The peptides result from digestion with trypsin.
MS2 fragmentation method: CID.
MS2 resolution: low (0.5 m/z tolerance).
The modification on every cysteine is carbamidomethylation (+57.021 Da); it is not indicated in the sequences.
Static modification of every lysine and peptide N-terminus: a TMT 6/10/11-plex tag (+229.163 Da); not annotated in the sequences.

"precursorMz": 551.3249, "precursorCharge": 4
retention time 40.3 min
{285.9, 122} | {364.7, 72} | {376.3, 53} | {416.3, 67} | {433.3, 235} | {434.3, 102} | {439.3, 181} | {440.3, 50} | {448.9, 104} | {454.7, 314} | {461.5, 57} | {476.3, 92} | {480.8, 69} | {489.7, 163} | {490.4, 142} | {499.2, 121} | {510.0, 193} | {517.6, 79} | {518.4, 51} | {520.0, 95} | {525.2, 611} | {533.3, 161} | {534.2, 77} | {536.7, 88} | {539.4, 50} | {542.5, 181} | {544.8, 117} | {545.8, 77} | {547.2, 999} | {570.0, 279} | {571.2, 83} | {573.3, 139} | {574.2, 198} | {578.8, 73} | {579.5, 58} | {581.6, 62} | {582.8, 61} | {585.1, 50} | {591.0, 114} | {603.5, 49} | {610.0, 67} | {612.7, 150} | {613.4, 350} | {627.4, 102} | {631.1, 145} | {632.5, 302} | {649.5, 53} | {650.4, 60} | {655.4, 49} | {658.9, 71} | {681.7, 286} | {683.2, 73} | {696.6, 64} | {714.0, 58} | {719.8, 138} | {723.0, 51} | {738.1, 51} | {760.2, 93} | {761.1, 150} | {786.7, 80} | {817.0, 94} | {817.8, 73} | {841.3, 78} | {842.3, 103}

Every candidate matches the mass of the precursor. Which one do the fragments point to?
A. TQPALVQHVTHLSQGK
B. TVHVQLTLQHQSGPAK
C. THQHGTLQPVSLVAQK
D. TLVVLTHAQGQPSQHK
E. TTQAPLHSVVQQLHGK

Answer: E

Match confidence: high, 99%
Peak identities: 433.3 -> y2, 454.7 -> y10+++, 489.7 -> b7++, 533.3 -> b8++, 570.0 -> y3, 571.2 -> y3 isotope, 612.7 -> y9++, 631.1 -> b4, 632.5 -> b10++, 681.7 -> y10++, 683.2 -> y4, 760.2 -> b12++, 817.0 -> b13++, 841.3 -> b6